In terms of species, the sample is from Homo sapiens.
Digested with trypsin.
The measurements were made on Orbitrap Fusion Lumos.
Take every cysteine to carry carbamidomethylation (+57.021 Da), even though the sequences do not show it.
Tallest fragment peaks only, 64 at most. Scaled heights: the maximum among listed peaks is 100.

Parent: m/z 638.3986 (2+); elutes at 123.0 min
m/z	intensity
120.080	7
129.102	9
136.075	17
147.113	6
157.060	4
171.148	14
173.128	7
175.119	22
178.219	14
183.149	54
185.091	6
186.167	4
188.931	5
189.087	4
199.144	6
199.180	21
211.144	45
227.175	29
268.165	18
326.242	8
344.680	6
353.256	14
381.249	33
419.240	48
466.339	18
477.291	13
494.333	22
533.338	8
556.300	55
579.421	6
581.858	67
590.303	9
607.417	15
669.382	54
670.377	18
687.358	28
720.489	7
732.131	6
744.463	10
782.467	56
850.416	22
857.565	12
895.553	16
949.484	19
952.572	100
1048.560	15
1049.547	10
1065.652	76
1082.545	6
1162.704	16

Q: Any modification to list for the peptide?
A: Negative.

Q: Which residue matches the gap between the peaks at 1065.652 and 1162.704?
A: Delta = 97.052; match: proline (P) (residue mass 97.053).

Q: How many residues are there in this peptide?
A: Length: 11 residues.

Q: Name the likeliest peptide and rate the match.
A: LPLGLLLHPFR - very high, 99%

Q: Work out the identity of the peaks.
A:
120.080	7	imm(F)
129.102	9	?
136.075	17	?
147.113	6	?
157.060	4	?
171.148	14	?
173.128	7	?
175.119	22	y1
178.219	14	?
183.149	54	a2
185.091	6	?
186.167	4	?
188.931	5	?
189.087	4	?
199.144	6	?
199.180	21	int LL-CO
211.144	45	b2
227.175	29	int LL
268.165	18	int PLG
326.242	8	?
344.680	6	?
353.256	14	a4
381.249	33	b4
419.240	48	y3
466.339	18	a5
477.291	13	?
494.333	22	b5
533.338	8	?
556.300	55	y4
579.421	6	a6
581.858	67	y10(2+)
590.303	9	?
607.417	15	b6
669.382	54	y5
670.377	18	?
687.358	28	?
720.489	7	?
732.131	6	?
744.463	10	?
782.467	56	y6
850.416	22	?
857.565	12	b8
895.553	16	y7
949.484	19	?
952.572	100	y8
1048.560	15	?
1049.547	10	?
1065.652	76	y9
1082.545	6	?
1162.704	16	y10